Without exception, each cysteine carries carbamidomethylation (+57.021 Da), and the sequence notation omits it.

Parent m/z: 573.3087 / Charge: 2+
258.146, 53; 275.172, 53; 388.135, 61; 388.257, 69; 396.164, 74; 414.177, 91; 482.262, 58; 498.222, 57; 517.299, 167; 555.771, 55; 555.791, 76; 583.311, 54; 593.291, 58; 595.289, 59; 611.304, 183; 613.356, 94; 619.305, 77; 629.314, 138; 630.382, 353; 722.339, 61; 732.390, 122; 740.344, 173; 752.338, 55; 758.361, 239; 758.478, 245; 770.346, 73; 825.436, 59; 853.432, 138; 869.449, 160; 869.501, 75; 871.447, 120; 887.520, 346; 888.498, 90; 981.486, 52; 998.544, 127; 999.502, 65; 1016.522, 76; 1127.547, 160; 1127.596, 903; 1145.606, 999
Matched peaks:
275.172 y2
388.257 y3
517.299 y4
630.382 y5
758.478 y6
887.520 y7
388.135 b3
629.314 b5
758.361 b6
871.447 b7
999.502 b8
258.146 y2-NH3
613.356 y5-NH3
869.501 y7-H2O
998.544 y8-H2O
498.222 b4-H2O
611.304 b5-H2O
740.344 b6-H2O
853.432 b7-H2O
981.486 b8-H2O
1145.606 parent
Rank 1: EEEKIELQK - 0.99
Formula: C49H84N12O19 | Mass error: +4.6 ppm | Bond coverage: 7 of 8 | Precursor neutral mass: 1144.603 Da | Order not fixed by the main ion series: none

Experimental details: The material is from Adineta vaga. The sample: material: whole animal soluble protein extract. Proteins were digested with trypsin. Instrument | timsTOF Pro.